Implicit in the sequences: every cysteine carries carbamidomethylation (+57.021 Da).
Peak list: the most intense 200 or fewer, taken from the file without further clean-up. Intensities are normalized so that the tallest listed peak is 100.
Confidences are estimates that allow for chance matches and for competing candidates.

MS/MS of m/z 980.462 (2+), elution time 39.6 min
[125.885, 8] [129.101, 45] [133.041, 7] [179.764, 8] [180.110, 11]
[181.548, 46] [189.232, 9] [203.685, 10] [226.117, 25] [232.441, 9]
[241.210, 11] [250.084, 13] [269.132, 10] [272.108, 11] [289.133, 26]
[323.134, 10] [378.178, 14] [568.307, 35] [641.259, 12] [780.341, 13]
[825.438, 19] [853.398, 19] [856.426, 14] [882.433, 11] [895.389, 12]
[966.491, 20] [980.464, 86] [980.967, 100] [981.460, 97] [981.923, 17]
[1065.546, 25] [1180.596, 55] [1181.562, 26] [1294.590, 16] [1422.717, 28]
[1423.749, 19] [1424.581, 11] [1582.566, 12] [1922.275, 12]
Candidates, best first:
* (pyro)-QEDERIVLVDNKCKCA (99%)
Modified residues: cyclisation to pyroglutamate on the N-terminus
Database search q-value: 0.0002
Protein: Immunoglobulin J chain (JCHAIN, P01591)
Position in protein: 23-38
Organism: Homo sapiens
Residues the ladder does not order: Q1-R5, I6-V7, N11-K12, C15-A16
Identified fragments: 980.967 p^2+ iso1 | 980.464 p^2+ | 1180.596 b10 | 1422.717 b12 | 1065.546 b9 | 966.491 b8 | 853.398 b7 | 378.178 y3 | 250.084 y2 | 780.341 y6 | 895.389 y7 | 641.259 b5 | 133.041 imm. C(cam)

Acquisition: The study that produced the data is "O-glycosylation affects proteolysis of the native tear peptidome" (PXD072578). The sample originates from Homo sapiens. Experimental condition: material: tear fluid; extract: endogenous peptides (10 kDa filtrate). The peptides were analyzed without enzymatic digestion. The instrument in this experiment was Orbitrap Eclipse; ions were fragmented by HCD.